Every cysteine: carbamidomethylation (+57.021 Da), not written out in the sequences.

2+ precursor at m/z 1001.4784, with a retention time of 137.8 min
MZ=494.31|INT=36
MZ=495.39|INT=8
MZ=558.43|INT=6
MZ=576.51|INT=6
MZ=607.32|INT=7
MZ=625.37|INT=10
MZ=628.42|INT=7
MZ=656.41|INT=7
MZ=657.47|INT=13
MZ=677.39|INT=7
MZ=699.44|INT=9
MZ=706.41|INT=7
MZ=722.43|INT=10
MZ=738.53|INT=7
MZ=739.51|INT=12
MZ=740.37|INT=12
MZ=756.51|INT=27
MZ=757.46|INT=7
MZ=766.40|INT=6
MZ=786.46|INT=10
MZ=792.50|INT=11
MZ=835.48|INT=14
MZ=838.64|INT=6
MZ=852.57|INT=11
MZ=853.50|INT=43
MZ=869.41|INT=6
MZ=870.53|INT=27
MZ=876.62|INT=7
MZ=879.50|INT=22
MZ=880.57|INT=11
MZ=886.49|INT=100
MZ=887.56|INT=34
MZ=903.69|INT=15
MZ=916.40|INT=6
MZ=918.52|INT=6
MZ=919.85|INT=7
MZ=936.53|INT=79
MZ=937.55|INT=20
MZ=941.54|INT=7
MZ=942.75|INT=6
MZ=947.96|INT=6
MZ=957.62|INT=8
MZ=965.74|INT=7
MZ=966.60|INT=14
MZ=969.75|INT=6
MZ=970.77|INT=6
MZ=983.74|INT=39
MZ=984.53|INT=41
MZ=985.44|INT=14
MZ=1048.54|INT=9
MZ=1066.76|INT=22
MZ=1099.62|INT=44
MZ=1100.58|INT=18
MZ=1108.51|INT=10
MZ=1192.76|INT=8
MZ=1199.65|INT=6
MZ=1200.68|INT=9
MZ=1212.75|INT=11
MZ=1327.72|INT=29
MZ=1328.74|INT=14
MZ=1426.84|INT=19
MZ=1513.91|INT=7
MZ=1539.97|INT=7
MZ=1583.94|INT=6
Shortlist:
1. VSFEIVDLYGSDEEMLR (firm)
Modifications: none; Molecular formula: C88H136N20O31S; Explained intensity: 37%; Protein match: Surfactin synthase subunit 2 (srfAB, Q04747); Taxon: Bacillus subtilis; Neutral mass: 2000.942 Da; Order not fixed by the main ion series: V1-E4, M15-R17
Ions assigned:
mz,ion
936.53,y8
1099.62,y9
1327.72,y11
1066.76,b9
879.50,y7
937.55,y8 isotope
1426.84,y12
1100.58,y9 isotope
903.69,b8
1328.74,y11 isotope
657.47,b6-H2O
792.50,y6
880.57,y7 isotope
1212.75,y10
1192.76,b11-H2O
1539.97,y13
677.39,y5
918.52,y8-H2O
576.51,b5
558.43,b5-H2O
1583.94,b14

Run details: Source species: Bacillus subtilis subsp. subtilis str. 168. Experimental condition: strain: 168 trp+; material: cells; extract: trypsin digest; method: LTQ Orbitrap Elite, CID. Enzyme used for proteolysis: trypsin. Peptides were fragmented with CID. MS2 resolution: low (0.5 m/z tolerance).